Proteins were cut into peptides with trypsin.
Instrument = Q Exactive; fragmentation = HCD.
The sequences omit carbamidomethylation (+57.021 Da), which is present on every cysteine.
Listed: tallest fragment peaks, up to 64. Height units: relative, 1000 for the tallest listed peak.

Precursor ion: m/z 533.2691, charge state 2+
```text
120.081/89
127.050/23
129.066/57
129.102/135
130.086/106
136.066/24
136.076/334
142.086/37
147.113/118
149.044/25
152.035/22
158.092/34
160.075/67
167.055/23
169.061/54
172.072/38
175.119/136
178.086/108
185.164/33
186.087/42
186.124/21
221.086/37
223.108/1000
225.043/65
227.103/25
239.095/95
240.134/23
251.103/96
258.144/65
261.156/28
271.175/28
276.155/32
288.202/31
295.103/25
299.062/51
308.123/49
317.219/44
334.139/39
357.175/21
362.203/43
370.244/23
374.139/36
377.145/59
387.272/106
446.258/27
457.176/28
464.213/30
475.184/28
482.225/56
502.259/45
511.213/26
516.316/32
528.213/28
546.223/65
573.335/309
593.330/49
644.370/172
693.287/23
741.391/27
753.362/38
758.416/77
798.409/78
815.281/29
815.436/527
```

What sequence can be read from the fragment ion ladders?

The precursor's neutral mass is 1064.524 Da, given m/z 533.2691 and charge 2+.

From the C-terminus, the y series, with water plus one proton (19.018) as its origin:
y1 175.119: +156.101 = R
y2 288.202: +113.083 = L/I
y3 387.272: +99.070 = V
y4 516.316: +129.044 = E
y5 573.335: +57.019 = G
y6 644.370: +71.035 = A
y7 758.416: +114.046 = N
y8 815.436: +57.020 = G
From the end of the y ladder to the whole peptide (MH+): 250.09 = a gap that fits S + Y (order open)

Reading the b ions from the N-terminus, with a proton (1.007) as the start:
b2 251.103: +250.096 = a gap that fits S + Y (order open)
b3 308.123: +57.020 = G

From these steps alone: (250.096 Da)GNAGEVLR. Any L could be I.

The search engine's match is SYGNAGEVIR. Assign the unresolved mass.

SY weighs 250.095, for the gap of 250.096.
The whole peptide comes to 1064.525 Da, against 1064.524 measured.

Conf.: 99%
Ion assignments:
ion	m/z
y1	175.119
y2	288.202
y3	387.272
y4	516.316
y5	573.335
y6	644.370
y7	758.416
y8	815.436
b2	251.103
b3	308.123
y1-NH3	158.092
y2-NH3	271.175
y3-NH3	370.244
y7-NH3	741.391
y8-NH3	798.409
a2	223.108
AG internal	129.066
GN internal	172.072
NA internal	186.087
AGEV internal	357.175
imm Y	136.076